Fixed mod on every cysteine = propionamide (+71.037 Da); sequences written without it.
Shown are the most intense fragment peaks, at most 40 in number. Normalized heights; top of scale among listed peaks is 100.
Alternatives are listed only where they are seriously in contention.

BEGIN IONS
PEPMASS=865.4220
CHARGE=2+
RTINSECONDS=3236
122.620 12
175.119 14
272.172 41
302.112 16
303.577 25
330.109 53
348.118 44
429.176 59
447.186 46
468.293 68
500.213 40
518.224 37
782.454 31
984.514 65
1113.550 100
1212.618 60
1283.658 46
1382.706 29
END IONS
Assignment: EW(+31.99)VAVESDSVQPVPR
Confidence in the match: good
Other candidates: none
Mods: dioxidation on W2 | Formula: C75H116N20O27 | Precursor error: -1.4 ppm | Share of listed intensity explained: 93% | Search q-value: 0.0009 | Neutral mass: 1728.829 Da
Fragment annotation:
ion	m/z
y(1)	175.119
y(2)	272.172
b(2)-18	330.109
b(2)	348.118
b(3)-18	429.176
b(3)	447.186
y(4)	468.293
b(4)-18	500.213
b(4)	518.224
y(7)	782.454
y(9)	984.514
y(10)	1113.550
y(11)	1212.618
y(12)	1283.658
y(13)	1382.706

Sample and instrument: This one is from Bos taurus. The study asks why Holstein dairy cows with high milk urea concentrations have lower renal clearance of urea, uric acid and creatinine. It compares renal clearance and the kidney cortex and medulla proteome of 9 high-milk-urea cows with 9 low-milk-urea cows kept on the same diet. Sample details: strain: German Holstein; material: kidney cortex and medulla; medium: total mixed ration, 15% crude protein. The proteins were cleaved with trypsin. Acquired on Q Exactive HF.